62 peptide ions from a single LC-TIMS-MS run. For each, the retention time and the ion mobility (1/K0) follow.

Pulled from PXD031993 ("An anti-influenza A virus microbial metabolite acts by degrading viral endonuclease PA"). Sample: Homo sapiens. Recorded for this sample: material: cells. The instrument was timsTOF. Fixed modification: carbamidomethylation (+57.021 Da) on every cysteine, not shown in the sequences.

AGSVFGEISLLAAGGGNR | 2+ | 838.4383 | 59.8 min | 1.084
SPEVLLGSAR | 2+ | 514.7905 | 33.0 min | 0.848
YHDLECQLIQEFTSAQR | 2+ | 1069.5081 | 72.0 min | 1.204
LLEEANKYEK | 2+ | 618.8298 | 16.5 min | 0.982
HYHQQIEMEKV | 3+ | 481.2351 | 15.7 min | 0.786
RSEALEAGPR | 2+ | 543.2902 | 13.4 min | 0.865
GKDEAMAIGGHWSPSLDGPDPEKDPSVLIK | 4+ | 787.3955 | 55.8 min | 0.985
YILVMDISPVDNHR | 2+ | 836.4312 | 61.6 min | 1.124
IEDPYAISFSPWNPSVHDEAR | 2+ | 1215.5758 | 68.6 min | 1.284
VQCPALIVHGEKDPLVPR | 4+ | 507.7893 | 41.9 min | 0.836
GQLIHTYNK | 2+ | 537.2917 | 12.2 min | 0.894
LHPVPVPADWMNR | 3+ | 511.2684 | 52.6 min | 0.772
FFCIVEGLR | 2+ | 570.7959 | 66.4 min | 0.896
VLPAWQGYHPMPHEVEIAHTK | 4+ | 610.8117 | 43.1 min | 0.897
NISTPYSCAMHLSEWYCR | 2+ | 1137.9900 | 62.7 min | 1.243
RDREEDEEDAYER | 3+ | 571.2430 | 7.9 min | 0.853
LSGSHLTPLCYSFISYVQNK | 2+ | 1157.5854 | 70.2 min | 1.277
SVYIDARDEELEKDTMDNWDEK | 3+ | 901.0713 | 49.4 min | 1.025
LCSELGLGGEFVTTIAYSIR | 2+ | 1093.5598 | 88.1 min | 1.256
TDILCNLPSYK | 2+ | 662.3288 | 53.1 min | 0.954
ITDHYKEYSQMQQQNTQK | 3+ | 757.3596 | 13.3 min | 0.925
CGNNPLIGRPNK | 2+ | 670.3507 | 14.4 min | 0.972
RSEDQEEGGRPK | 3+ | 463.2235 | 5.2 min | 0.777
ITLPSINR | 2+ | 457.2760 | 42.8 min | 0.819
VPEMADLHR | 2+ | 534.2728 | 22.7 min | 0.883
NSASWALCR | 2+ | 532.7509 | 30.2 min | 0.855
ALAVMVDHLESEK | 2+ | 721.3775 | 41.1 min | 1.036
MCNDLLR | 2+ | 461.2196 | 26.4 min | 0.836
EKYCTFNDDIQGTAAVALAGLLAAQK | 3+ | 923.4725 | 84.8 min | 1.178
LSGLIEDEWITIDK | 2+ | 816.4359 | 75.4 min | 1.074
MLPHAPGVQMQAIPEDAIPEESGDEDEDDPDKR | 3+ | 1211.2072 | 54.3 min | 1.097
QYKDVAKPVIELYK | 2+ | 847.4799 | 37.6 min | 1.099
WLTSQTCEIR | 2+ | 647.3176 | 35.5 min | 0.935
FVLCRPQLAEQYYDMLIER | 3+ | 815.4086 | 79.0 min | 0.951
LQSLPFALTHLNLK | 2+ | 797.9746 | 72.2 min | 1.125
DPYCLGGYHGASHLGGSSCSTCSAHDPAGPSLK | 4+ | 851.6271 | 32.4 min | 1.069
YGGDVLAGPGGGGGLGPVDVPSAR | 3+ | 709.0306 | 63.3 min | 0.886
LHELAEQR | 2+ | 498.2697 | 8.5 min | 0.859
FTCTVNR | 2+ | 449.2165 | 10.9 min | 0.802
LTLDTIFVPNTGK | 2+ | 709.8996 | 68.8 min | 1.025
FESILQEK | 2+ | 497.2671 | 35.9 min | 0.845
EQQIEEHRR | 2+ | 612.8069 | 6.6 min | 0.907
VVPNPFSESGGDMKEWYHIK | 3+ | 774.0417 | 59.5 min | 0.992
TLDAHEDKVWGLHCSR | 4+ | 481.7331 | 24.4 min | 0.830
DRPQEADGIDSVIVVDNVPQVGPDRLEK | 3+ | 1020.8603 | 60.9 min | 1.053
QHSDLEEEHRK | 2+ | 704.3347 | 6.3 min | 0.975
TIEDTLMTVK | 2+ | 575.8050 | 46.5 min | 0.902
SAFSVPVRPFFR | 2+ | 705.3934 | 61.6 min | 1.029
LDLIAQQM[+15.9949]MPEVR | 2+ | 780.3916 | 54.1 min | 1.054
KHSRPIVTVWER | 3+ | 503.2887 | 20.1 min | 0.835
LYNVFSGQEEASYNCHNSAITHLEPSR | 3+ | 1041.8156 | 49.5 min | 1.111
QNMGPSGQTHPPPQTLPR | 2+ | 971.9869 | 21.5 min | 1.164
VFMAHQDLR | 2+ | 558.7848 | 20.3 min | 0.921
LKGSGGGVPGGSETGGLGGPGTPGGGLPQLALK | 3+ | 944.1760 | 57.5 min | 1.011
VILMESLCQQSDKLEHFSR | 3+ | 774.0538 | 55.9 min | 1.012
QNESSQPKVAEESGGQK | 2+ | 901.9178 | 7.4 min | 1.142
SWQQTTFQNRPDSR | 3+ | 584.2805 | 22.9 min | 0.837
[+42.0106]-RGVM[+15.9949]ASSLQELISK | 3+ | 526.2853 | 20.8 min | 0.832
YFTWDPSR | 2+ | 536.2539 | 46.4 min | 0.872
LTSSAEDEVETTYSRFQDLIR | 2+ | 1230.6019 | 76.8 min | 1.334
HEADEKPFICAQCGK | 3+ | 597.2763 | 16.1 min | 0.893
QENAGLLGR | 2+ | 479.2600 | 20.4 min | 0.830